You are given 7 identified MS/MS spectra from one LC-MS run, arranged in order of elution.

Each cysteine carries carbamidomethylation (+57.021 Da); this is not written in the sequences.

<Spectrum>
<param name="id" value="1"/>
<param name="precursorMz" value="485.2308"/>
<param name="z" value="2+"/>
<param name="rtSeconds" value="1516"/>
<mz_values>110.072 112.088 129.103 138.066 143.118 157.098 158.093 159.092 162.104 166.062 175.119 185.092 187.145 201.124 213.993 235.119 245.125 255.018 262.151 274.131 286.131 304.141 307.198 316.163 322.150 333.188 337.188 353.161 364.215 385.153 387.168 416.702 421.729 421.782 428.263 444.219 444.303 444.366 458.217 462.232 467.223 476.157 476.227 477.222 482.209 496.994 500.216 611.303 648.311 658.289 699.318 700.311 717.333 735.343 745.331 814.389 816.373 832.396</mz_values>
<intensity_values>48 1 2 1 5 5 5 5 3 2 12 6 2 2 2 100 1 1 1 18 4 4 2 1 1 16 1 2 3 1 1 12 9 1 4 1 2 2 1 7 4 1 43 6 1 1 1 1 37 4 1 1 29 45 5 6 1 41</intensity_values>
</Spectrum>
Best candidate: HPSWEASR [0.99]
Error: +0.6 ppm
Explained intensity: 83%
Backbone bonds with an ion: 7 of 7
Order not shown by the fragments: none
Fragment ions: 110.07 imm(H), 112.09 imm(R-17), 157.10 internal PS-28, 158.09 y1-17, 159.09 imm(W), 175.12 y1, 185.09 internal PS, 235.12 b2, 245.13 y2-17, 262.15 y2, 304.14 b3-18, 316.16 y3-17, 322.15 b3, 333.19 y3, 387.17 internal WEA, 416.70 y7^2, 444.22 y4-18, 462.23 y4, 476.23 p-18^2, 500.22 internal PSWE, 648.31 y5, 658.29 internal PSWEAS, 717.33 y6-18, 735.34 y6, 814.39 y7-18, 832.40 y7

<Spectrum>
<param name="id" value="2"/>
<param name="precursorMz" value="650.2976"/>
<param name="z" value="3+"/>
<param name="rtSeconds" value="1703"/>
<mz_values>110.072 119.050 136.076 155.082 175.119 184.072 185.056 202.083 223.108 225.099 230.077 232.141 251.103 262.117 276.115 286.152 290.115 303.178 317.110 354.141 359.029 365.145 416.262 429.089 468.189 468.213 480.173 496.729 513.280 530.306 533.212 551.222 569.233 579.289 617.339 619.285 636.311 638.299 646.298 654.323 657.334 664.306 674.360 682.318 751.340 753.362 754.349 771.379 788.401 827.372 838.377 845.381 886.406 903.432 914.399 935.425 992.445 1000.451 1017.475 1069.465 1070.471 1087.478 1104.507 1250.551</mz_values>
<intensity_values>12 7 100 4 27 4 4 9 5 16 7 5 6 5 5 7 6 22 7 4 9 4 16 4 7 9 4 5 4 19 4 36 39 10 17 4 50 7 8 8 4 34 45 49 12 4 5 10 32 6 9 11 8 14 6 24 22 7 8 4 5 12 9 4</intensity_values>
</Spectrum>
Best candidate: HSENTLYSNDNGSNLQR [0.99]
Error: +2.0 ppm
Explained intensity: 74%
Backbone bonds with an ion: 15 of 16
Order not shown by the fragments: H1-S2
Fragment ions: 110.07 imm(H), 136.08 imm(Y), 175.12 y1, 184.07 internal SN-18, 202.08 internal SN, 223.11 internal YS-28, 225.10 b2, 230.08 internal ND, 251.10 internal YS, 276.12 b5-18^2, 286.15 y2-17, 303.18 y2, 317.11 internal SND, 354.14 b3, 365.15 internal YSN, 416.26 y3, 468.19 b4, 480.17 internal YSND, 513.28 y4-17, 530.31 y4, 551.22 b5-18, 569.23 b5, 617.34 y5, 654.32 a6, 657.33 y6-17, 664.31 b6-18, 674.36 y6, 682.32 b6, 771.38 y7-17, 788.40 y7, 827.37 b7-18, 845.38 b7, 886.41 y8-17, 903.43 y8, 914.40 b8-18, 1000.45 y9-17, 1017.48 y9, 1087.48 y10-17, 1104.51 y10, 1250.55 y11-17

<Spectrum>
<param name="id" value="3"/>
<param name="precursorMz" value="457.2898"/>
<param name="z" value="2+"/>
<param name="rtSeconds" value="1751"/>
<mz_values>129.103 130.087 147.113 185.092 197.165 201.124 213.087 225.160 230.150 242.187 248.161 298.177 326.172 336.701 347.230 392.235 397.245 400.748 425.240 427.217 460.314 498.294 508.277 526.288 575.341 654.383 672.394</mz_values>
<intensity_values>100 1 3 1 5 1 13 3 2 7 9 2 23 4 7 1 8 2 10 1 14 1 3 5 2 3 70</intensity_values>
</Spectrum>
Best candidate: LKPDIVTK [0.99]
Error: +0.7 ppm
Explained intensity: 93%
Backbone bonds with an ion: 7 of 7
Order not shown by the fragments: none
Fragment ions: 129.10 y1-18, 130.09 y1-17, 147.11 y1, 185.09 internal PD-28, 201.12 internal VT, 213.09 internal PD, 225.16 b2-17, 230.15 y2-18, 242.19 b2, 248.16 y2, 326.17 internal PDI, 336.70 y6^2, 347.23 y3, 392.24 y7-17^2, 400.75 y7^2, 425.24 internal PDIV, 460.31 y4, 526.29 internal PDIVT, 575.34 y5, 654.38 y6-18, 672.39 y6

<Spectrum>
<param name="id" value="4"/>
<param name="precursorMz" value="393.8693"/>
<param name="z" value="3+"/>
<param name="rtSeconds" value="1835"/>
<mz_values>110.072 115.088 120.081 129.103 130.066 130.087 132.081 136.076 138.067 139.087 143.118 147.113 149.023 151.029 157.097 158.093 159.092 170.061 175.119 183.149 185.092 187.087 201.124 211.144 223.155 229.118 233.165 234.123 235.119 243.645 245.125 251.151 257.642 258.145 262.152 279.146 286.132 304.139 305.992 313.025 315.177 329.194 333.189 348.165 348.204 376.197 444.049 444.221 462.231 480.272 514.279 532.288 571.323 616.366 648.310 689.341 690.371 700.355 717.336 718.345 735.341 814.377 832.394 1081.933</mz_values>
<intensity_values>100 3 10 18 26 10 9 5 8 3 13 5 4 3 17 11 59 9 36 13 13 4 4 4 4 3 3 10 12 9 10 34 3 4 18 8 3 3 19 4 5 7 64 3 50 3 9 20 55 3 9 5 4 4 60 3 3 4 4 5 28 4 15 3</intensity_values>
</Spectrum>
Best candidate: PLHPSWEASR [0.99]
Error: +2.4 ppm
Explained intensity: 72%
Backbone bonds with an ion: 8 of 9
Order not shown by the fragments: P1-L2
Fragment ions: 110.07 imm(H), 157.10 internal PS-28, 158.09 y1-17, 159.09 imm(W), 175.12 y1, 183.15 a2, 185.09 internal PS, 211.14 b2, 223.16 internal LH-28, 235.12 internal HP, 245.13 y2-17, 251.15 internal LH, 257.64 b5-18^2, 262.15 y2, 315.18 y3-18, 333.19 y3, 348.20 b3, 444.22 y4-18, 462.23 y4, 514.28 b5-18, 532.29 b5, 648.31 y5, 700.36 b6-18, 717.34 y6-18, 735.34 y6, 832.39 y7

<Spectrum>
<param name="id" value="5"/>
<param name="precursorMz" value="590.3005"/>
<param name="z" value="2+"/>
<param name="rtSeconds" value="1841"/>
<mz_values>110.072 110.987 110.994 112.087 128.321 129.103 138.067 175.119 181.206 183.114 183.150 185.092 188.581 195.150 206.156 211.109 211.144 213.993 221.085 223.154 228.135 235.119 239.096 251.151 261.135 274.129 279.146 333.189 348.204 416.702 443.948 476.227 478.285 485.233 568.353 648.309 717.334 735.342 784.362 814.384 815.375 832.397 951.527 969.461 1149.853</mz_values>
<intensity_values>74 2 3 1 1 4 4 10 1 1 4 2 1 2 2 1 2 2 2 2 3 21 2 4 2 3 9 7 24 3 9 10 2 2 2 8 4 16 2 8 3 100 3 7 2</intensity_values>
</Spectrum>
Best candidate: PLHPSWEASR [0.99]
Error: +2.7 ppm
Explained intensity: 83%
Backbone bonds with an ion: 6 of 9
Order not shown by the fragments: P1-L2, W6-E7, A8-S9
Fragment ions: 110.07 imm(H), 112.09 imm(R-17), 175.12 y1, 183.15 a2, 185.09 internal PS, 211.14 b2, 223.15 internal LH-28, 235.12 internal HP, 251.15 internal LH, 333.19 y3, 348.20 b3, 416.70 y7^2, 476.23 y8-18^2, 485.23 y8^2, 648.31 y5, 717.33 y6-18, 735.34 y6, 814.38 y7-18, 815.38 y7-17, 832.40 y7, 969.46 y8

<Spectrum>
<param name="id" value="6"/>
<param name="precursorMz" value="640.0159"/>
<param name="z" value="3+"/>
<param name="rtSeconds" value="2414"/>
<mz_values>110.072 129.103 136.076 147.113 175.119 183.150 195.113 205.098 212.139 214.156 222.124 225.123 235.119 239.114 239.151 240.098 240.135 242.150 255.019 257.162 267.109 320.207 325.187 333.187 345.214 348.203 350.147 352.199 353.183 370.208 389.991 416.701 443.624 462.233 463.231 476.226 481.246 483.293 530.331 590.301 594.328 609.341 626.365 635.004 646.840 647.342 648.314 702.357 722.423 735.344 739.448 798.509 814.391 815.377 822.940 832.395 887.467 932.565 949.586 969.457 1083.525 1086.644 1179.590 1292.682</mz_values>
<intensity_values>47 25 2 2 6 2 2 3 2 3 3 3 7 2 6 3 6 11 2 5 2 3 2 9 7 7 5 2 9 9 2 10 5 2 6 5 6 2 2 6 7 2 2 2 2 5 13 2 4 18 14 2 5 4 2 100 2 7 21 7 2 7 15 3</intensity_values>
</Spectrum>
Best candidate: KQQLQLPLHPSWEASR [0.99]
Error: +2.0 ppm
Explained intensity: 75%
Backbone bonds with an ion: 10 of 15
Order not shown by the fragments: K1-Q2, Q3-Q5, P7-L8, A14-S15
Fragment ions: 110.07 imm(H), 175.12 y1, 214.16 internal QL-28, 235.12 internal HP, 239.15 b2-18, 240.14 b2-17, 242.15 internal QL, 257.16 b2, 333.19 y3, 348.20 internal PLH, 370.21 internal QQL, 416.70 y7^2, 462.23 y4, 476.23 y8-18^2, 483.29 internal QLQL, 590.30 y10^2, 609.34 b5-17, 626.37 b5, 646.84 y11^2, 648.31 y5, 702.36 y12-17^2, 722.42 b6-17, 735.34 y6, 739.45 b6, 814.39 y7-18, 815.38 y7-17, 822.94 y14-17^2, 832.40 y7, 932.57 b8-17, 949.59 b8, 969.46 y8, 1086.64 b9, 1179.59 y10, 1292.68 y11

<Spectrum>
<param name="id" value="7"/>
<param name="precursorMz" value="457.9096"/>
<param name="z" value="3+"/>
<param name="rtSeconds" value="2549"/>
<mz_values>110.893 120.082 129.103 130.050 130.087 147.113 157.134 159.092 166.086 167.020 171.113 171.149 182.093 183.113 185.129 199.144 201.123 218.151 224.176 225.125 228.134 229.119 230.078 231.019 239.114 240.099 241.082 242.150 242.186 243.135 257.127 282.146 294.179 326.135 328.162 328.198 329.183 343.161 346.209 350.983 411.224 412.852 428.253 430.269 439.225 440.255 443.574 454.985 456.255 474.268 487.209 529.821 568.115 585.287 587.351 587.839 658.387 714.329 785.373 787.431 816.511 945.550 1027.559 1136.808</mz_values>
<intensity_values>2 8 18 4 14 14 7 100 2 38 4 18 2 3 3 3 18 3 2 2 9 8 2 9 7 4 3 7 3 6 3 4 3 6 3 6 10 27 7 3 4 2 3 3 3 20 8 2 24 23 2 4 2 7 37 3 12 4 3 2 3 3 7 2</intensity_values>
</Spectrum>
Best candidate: LNDLEEALQQAK [0.90]
Error: +2.0 ppm
Explained intensity: 43%
Backbone bonds with an ion: 9 of 11
Order not shown by the fragments: L1-N2, L4-E5
Fragment ions: 129.10 y1-18, 130.09 y1-17, 147.11 y1, 201.12 y2-17, 218.15 y2, 228.13 b2, 294.18 y5^2, 326.14 b3-17, 328.16 internal QQA, 328.20 y3-18, 329.18 y3-17, 343.16 b3, 346.21 y3, 456.26 y4-18, 474.27 y4, 585.29 b5, 587.35 y5, 658.39 y6, 714.33 b6, 785.37 b7, 787.43 y7

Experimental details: Sample species: Homo sapiens. Fragmentation technique: HCD.